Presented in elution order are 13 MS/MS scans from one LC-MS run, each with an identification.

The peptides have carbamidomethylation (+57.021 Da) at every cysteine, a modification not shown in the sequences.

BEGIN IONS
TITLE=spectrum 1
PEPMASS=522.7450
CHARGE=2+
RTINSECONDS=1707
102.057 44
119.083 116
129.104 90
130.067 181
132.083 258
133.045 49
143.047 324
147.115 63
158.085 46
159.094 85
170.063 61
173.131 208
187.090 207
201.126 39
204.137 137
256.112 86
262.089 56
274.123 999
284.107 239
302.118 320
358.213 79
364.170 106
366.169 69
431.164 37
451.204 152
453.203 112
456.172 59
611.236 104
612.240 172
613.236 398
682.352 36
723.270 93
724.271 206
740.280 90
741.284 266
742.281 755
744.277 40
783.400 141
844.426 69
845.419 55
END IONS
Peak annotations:
- y1, 147.115
- y2-NH3, 201.126
- b2, 262.089
- y6, 682.352
- y7, 783.400
ID: TCTESFTAK
Certainty: 90%
Precursor mass error: +15.4 ppm
Precursor neutral mass: 1043.475 Da

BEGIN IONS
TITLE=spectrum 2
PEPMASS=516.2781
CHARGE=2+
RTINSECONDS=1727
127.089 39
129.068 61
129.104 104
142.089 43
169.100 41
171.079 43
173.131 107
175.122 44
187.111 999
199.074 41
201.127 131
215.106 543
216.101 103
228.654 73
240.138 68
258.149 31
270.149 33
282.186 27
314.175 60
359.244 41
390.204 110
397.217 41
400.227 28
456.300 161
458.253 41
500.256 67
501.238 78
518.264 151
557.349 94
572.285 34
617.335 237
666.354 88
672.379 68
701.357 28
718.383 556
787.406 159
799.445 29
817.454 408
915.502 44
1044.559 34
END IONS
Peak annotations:
- y1-H2O, 129.104
- int. VT-CO, 173.131
- a2, 187.111
- int. VT, 201.127
- b2, 215.106
- y2-H2O, 258.149
- b3, 314.175
- y3, 390.204
- b4-H2O, 397.217
- y7-H2O++, 400.227
- y4-H2O, 500.256
- y4-NH3, 501.238
- y4, 518.264
- y5, 617.335
- y6-NH3, 701.357
- y6, 718.383
- y7-H2O, 799.445
- y7, 817.454
ID: DVVTVQNEK
Certainty: 99%
Precursor mass error: +11.8 ppm
Precursor neutral mass: 1030.542 Da
Probably mixed in: TNSTVEKNDTPAIR (3+, m/z 515.94): y1 175.122, b2 216.101, y3 359.244, y4 456.300, y5 557.349, y6 672.379

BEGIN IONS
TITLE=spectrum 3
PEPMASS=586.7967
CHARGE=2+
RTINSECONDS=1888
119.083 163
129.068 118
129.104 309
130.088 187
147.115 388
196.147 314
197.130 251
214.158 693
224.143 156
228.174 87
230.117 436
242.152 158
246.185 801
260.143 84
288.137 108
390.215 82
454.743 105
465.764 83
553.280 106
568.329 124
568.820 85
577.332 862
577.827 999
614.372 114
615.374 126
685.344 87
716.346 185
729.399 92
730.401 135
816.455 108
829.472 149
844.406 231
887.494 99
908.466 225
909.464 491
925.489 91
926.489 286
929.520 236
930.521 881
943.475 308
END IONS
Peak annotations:
- b2, 230.117
- y4, 390.215
- y5, 553.280
- y6, 716.346
- y7, 844.406
- y8, 943.475
ID: TQVQYYGTGR
Certainty: 90%
Precursor mass error: +14.2 ppm
Precursor neutral mass: 1171.579 Da
Probably mixed in: QITVDRPDVK (2+, m/z 585.84): y1 147.115, b2 242.152, y2 246.185, y5 614.372, y6 729.399, b8 925.489, y8 929.520

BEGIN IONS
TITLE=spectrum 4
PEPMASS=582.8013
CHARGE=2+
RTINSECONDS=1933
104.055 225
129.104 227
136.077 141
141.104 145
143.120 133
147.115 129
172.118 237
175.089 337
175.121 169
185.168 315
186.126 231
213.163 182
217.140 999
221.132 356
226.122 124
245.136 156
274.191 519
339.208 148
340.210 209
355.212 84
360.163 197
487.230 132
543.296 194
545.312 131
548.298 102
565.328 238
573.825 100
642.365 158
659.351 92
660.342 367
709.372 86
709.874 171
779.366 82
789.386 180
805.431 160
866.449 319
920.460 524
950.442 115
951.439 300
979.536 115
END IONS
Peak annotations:
- Imm-M, 104.055
- y1-H2O, 129.104
- Imm-Y, 136.077
- y1, 147.115
- a2, 217.140
- b2, 245.136
- y3, 355.212
- b3, 360.163
- y5, 543.296
- y6, 642.365
- y7, 805.431
- y8, 920.460
ID: MIDYVSTHAK
Certainty: 90%
Precursor mass error: +20.2 ppm
Precursor neutral mass: 1163.588 Da

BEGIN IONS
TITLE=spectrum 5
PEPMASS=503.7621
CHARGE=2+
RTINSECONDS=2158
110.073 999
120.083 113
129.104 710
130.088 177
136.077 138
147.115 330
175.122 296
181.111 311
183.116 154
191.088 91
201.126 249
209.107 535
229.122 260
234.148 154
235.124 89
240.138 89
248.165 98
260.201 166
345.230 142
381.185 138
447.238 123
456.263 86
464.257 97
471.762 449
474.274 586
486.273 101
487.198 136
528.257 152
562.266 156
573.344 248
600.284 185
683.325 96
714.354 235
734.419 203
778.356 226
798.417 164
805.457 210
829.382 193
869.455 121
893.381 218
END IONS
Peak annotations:
- Imm-H, 110.073
- y1-H2O, 129.104
- y1-NH3, 130.088
- Imm-Y, 136.077
- y1, 147.115
- a2, 181.111
- b2, 209.107
- y2, 260.201
- precursor-CH4SO++, 471.762
- b4, 487.198
- b5, 600.284
- b6-CH4SO, 683.325
- y6-CH4SO, 734.419
- y6, 798.417
- y7-CH4SO, 805.457
- y7, 869.455
ID: HAYDLM[Oxidation]LK
Certainty: 99%
Precursor mass error: +14.2 ppm
Precursor neutral mass: 1005.510 Da

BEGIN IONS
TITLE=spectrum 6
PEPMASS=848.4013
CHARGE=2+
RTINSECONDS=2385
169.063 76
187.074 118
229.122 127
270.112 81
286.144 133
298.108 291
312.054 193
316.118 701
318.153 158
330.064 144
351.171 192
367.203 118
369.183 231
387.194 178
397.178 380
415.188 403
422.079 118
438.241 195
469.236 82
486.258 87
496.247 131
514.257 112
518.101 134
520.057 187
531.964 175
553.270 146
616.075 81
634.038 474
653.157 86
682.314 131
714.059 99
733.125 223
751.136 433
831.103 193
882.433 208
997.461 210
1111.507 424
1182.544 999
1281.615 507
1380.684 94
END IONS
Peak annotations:
- b2-H2O, 169.063
- b2, 187.074
- int. EV, 229.122
- int. GEV, 286.144
- b3-H2O, 298.108
- b3, 316.118
- y3, 367.203
- a4, 387.194
- b4-H2O, 397.178
- b4, 415.188
- y4, 438.241
- b5-H2O, 496.247
- b5, 514.257
- y5, 553.270
- y6, 682.314
- y8, 882.433
- y9, 997.461
- y10, 1111.507
- y11, 1182.544
- y12, 1281.615
- y13, 1380.684
ID: EGEVVANDSLEDAGYK
Certainty: 99%
Precursor mass error: +14.5 ppm
Precursor neutral mass: 1694.788 Da

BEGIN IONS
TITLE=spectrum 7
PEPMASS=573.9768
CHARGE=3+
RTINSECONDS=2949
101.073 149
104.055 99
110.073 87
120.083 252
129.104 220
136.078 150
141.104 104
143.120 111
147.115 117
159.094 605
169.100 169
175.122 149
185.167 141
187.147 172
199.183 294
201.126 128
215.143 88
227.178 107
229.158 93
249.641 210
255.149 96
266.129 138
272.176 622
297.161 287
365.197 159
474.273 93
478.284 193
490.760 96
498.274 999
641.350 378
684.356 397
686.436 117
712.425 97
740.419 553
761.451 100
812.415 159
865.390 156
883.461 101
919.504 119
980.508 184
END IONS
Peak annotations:
- a2, 101.073
- Imm-H, 110.073
- Imm-Y, 136.078
- int. PA-CO, 141.104
- Imm-W, 159.094
- int. PA, 169.100
- y1, 175.122
- y4++, 249.641
- y2-NH3, 255.149
- b3, 266.129
- y2, 272.176
- int. PAQ, 297.161
- b4, 365.197
- b5, 478.284
- y8++, 490.760
- y4, 498.274
- b6, 641.350
- y5, 684.356
- a7, 712.425
- b7, 740.419
- y6, 812.415
- y7, 883.461
- y8, 980.508
ID: GAHVLYVPAQWPEPR
Certainty: 99%
Precursor mass error: +11.2 ppm
Precursor neutral mass: 1718.909 Da

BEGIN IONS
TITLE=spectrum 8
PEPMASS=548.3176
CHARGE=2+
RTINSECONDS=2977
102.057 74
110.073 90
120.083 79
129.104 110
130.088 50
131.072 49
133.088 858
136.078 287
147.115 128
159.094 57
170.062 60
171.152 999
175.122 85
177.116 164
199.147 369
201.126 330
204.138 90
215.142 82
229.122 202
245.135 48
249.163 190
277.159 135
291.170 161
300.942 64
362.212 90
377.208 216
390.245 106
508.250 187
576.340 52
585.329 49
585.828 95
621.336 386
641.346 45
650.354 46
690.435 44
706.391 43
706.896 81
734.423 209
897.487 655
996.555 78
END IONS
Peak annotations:
- Imm-E, 102.057
- y1-H2O, 129.104
- y1-NH3, 130.088
- Imm-Y, 136.078
- y1, 147.115
- a2, 171.152
- b2, 199.147
- int. LM, 245.135
- int. YI-CO, 249.163
- int. YI, 277.159
- b3, 362.212
- y3, 377.208
- int. YIL, 390.245
- y4, 508.250
- y5, 621.336
- y6, 734.423
- y7, 897.487
- y8, 996.555
ID: VVYILMTEK
Certainty: 99%
Precursor mass error: +14.7 ppm
Precursor neutral mass: 1094.621 Da

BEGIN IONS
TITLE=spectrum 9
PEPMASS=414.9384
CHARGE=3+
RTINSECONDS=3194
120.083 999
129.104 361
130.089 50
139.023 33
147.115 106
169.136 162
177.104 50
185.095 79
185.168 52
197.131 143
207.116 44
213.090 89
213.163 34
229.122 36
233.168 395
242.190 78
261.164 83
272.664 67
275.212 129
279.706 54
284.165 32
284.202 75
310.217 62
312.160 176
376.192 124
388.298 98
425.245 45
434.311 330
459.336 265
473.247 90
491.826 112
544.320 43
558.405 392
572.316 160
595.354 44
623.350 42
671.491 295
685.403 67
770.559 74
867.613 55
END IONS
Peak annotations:
- Imm-F, 120.083
- y1-H2O, 129.104
- y1-NH3, 130.089
- y1, 147.115
- int. PV-CO, 169.136
- int. DP-CO, 185.095
- int. VI-CO, 185.168
- int. PV, 197.131
- int. DP, 213.090
- int. VI, 213.163
- int. LD, 229.122
- a2, 233.168
- int. LK, 242.190
- b2, 261.164
- y2, 275.212
- y5++, 279.706
- int. IVA, 284.202
- int. PVI, 310.217
- int. DPV, 312.160
- b3, 376.192
- y3, 388.298
- int. LDPV, 425.245
- y8++, 434.311
- y4, 459.336
- b4, 473.247
- y9++, 491.826
- a5, 544.320
- y5, 558.405
- b5, 572.316
- y6, 671.491
- b6, 685.403
- y7, 770.559
- y8, 867.613
ID: FLDPVIVALKK
Certainty: 99%
Precursor mass error: +15.0 ppm
Precursor neutral mass: 1241.793 Da

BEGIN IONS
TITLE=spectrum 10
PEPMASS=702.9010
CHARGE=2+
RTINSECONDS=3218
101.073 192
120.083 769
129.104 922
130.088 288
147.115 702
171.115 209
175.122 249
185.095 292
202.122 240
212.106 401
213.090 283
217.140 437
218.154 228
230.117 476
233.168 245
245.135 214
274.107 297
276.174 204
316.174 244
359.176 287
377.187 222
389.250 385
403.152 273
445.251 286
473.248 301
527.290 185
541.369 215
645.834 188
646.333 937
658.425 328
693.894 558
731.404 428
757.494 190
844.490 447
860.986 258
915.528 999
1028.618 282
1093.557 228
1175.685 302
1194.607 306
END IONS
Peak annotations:
- a1, 101.073
- Imm-F, 120.083
- y1-H2O, 129.104
- y1-NH3, 130.088
- y1, 147.115
- a2, 202.122
- b2-H2O, 212.106
- b2-NH3, 213.090
- b2, 230.117
- b3-H2O, 359.176
- b3, 377.187
- y3, 389.250
- b4-NH3, 473.248
- precursor-H2O++, 693.894
- y6, 731.404
- y7, 844.490
- y8, 915.528
- y9, 1028.618
- y10, 1175.685
ID: QTFIAINEVIEK
Certainty: 99%
Precursor mass error: +15.2 ppm
Precursor neutral mass: 1403.787 Da

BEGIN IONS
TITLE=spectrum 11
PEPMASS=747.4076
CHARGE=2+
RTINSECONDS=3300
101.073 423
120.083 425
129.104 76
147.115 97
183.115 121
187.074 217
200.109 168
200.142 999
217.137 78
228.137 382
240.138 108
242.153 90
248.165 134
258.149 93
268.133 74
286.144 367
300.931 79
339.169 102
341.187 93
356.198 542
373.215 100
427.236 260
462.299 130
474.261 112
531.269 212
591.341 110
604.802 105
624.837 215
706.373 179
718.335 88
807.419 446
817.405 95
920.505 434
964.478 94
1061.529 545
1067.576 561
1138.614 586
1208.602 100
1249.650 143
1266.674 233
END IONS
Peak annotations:
- Imm-Q, 101.073
- Imm-F, 120.083
- y1-H2O, 129.104
- y1, 147.115
- a2, 200.142
- b2, 228.137
- int. LQ, 242.153
- y2, 248.165
- b3-NH3, 339.169
- b3, 356.198
- b4, 427.236
- y4, 462.299
- y5, 591.341
- y11-H2O++, 624.837
- y6, 706.373
- y7, 807.419
- y8, 920.505
- y9, 1067.576
- y10, 1138.614
- y11-NH3, 1249.650
- y11, 1266.674
ID: NLQAFLTDETLTK
Certainty: 99%
Precursor mass error: +15.6 ppm
Precursor neutral mass: 1492.801 Da
Probably mixed in: EGVFPFVEDTPEK (2+, m/z 747.37): b2 187.074, b3 286.144, y3 373.215, y4 474.261, y6 718.335, y7 817.405, y8 964.478, y9 1061.529, y10 1208.602

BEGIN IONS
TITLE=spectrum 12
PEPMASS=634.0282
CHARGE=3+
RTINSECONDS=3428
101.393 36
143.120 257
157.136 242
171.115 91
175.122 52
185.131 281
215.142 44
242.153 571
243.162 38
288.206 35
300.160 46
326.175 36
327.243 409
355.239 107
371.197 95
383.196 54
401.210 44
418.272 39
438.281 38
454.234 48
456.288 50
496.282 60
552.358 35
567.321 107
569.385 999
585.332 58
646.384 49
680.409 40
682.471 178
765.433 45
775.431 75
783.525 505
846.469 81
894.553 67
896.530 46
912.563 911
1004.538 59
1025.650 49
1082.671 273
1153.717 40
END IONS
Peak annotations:
- a2, 215.142
- b3, 300.160
- y4, 418.272
- y6, 646.384
- b7-H2O, 765.433
- y7, 775.431
- y8, 846.469
- b8, 896.530
- y10, 1004.538
ID: EIGRVDLLSAAEEVSLAK
Certainty: 90%
Precursor mass error: +16.5 ppm
Precursor neutral mass: 1899.063 Da
Probably mixed in: LAGIETIPAIIR (2+, m/z 633.90): y1 175.122, b2 185.131, b3 242.153, y2 288.206, b4 355.239, y5 569.385, b6 585.332, y6 682.471, y8 912.563, y9 1025.650, y10 1082.671, y11 1153.717

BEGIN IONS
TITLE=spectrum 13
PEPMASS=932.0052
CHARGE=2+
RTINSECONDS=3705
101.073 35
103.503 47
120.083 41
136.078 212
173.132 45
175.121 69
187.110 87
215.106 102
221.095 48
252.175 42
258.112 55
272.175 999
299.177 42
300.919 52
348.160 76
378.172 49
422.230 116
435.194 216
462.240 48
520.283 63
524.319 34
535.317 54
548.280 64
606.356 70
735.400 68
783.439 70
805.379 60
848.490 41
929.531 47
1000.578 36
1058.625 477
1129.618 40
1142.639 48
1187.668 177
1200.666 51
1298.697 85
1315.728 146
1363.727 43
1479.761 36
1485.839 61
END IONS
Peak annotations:
- Imm-Q, 101.073
- Imm-Y, 136.078
- a2, 187.110
- b2, 215.106
- int. YG, 221.095
- int. QE, 258.112
- int. GLQ, 299.177
- b3, 378.172
- y4, 422.230
- b4, 435.194
- int. YGLQ, 462.240
- a5, 520.283
- int. PLLEA, 524.319
- y5, 535.317
- b5, 548.280
- y6, 606.356
- y7, 735.400
- b7, 805.379
- y8, 848.490
- y10, 1058.625
- y11, 1187.668
- y12-NH3, 1298.697
- y12, 1315.728
- y14, 1485.839
ID: DVYGLQEPLLEAISTSK
Certainty: 99%
Precursor mass error: +15.3 ppm
Precursor neutral mass: 1861.996 Da

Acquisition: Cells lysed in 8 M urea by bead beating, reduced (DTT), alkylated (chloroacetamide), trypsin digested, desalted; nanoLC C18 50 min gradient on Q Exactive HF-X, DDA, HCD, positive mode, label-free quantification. Recorded for this sample: material: bacterial cells; medium: meat simulation medium; time: exponential growth phase. Protein cleavage by trypsin. Acquisition: HCD on Q Exactive HF-X.